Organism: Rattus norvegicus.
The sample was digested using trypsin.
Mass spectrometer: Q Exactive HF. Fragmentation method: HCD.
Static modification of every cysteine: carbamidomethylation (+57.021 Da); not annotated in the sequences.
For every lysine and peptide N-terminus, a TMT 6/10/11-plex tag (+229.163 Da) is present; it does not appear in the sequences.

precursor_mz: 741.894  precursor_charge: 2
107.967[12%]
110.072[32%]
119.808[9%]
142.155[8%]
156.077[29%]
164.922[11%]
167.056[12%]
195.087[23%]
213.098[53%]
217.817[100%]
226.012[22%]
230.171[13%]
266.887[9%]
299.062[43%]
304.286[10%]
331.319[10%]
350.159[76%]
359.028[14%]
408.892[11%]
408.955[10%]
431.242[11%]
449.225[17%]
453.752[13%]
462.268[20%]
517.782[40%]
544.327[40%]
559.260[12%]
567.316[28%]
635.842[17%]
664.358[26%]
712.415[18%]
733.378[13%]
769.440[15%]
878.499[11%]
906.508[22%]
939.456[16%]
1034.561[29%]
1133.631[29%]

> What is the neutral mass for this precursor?
1481.773 Da, which is the difference m/z − 1.00728 multiplied by 2.

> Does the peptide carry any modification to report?
None to report.

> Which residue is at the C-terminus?
Histidine [H].

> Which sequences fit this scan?
GGSLPAGHQVHGH
Estimated probability: 99%

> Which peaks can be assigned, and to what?
- y1, 156.077
- y2, 213.098
- y3, 350.159
- y4, 449.225
- y9, 939.456
- b3, 431.242
- b4, 544.327
- b6, 712.415
- b7, 769.440
- b8, 906.508
- b8(2+), 453.752
- b9, 1034.561
- b9(2+), 517.782
- b10, 1133.631
- b10(2+), 567.316
- b11(2+), 635.842
- b12(2+), 664.358
- y2-H2O, 195.087
- a8, 878.499
- prec-NH3(2+), 733.378
- imm. H, 110.072
- intact tag, 230.171

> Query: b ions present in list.
b3, b4, b6, b7, b8, b9, b10, b11 and b12.